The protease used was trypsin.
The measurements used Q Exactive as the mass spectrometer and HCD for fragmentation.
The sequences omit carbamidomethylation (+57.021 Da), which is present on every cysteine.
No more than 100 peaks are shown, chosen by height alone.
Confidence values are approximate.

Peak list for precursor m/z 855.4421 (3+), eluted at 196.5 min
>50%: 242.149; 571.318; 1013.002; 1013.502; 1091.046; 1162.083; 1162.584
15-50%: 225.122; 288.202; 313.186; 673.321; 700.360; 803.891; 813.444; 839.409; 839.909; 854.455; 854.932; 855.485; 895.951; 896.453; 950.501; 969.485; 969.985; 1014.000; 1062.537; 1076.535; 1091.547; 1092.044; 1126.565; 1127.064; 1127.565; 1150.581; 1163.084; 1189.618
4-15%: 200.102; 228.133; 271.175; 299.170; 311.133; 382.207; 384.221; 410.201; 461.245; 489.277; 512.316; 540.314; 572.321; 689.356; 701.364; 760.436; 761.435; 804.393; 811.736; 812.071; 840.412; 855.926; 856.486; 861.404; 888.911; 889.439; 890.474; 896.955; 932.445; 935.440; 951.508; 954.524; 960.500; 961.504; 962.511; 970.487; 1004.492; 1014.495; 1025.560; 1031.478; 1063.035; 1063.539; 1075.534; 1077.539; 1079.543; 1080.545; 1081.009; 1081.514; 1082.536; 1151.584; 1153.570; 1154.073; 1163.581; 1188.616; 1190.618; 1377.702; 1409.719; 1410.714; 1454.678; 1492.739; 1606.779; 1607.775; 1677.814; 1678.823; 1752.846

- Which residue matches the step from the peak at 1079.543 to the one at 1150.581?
  A residue mass of 71.037, that of alanine (A), matches the observed gap of 71.038.

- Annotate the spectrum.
    288.202 y2 +LR
  571.318 y5 +PGE
  700.360 y6 +E
  813.444 y7 +I
  950.501 y8 +H
  1079.543 y9 +E
  1150.581 y10 +A
  1377.702 y12 +NI
  689.356 y12++
  1492.739 y13 +D
  1606.779 y14 +N
  803.891 y14++
  1677.814 y15 +A
  839.409 y15++
  895.951 y16++ +L
  969.485 y17++ +F
  1013.002 y18++ +S
  1062.537 y19++ +V
  1091.046 y20++ +G
  1126.565 y21++ +A
  1162.083 y22++ +A
  242.149 b2 +LQ
  313.186 b3 +A
  384.221 b4 +A
  540.314 b6 +GV
  271.175 y2-NH3
  1004.492 y18-NH3++
  1082.536 y20-NH3++
  1153.570 y22-NH3++
  225.122 b2-NH3
  512.316 a6
  200.102 internal QA
  228.133 internal NI
  299.170 internal LAN
  572.321 y5 M+1
  701.364 y6 M+1
  804.393 y14++ M+1
  839.909 y15++ M+1
  840.412 y15++ M+2
  896.453 y16++ M+1
  896.955 y16++ M+2
  951.508 y8 M+1
  969.985 y17++ M+1
  970.487 y17++ M+2
  1013.502 y18++ M+1
  1014.000 y18++ M+2
  1014.495 y18++ M+3
  1063.035 y19++ M+1
  1063.539 y19++ M+2
  1080.545 y9 M+1
  1091.547 y20++ M+1
  1092.044 y20++ M+2
  1127.064 y21++ M+1
  1127.565 y21++ M+2
  1151.584 y10 M+1
  1154.073 y22-NH3++ M+1
  1162.584 y22++ M+1
  1163.084 y22++ M+2
  1163.581 y22++ M+3
  1607.775 y14 M+1
  1678.823 y15 M+1

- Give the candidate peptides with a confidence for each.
  LQAAGVSFLANDNIAEHIEPGELR (prob. 99%)

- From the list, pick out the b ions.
  b2, b3, b4 and b6.

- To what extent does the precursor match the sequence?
  Computed m/z 855.4416, giving +0.5 ppm error.

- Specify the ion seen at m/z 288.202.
  At m/z 288.202 the ion is y2, which denotes the last 2 residues (LR), charge 1+.

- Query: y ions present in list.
  y2, y5, y6, y7, y8, y9, y10, y12, y13, y14, y15, y16, y17, y18, y19, y20, y21 and y22.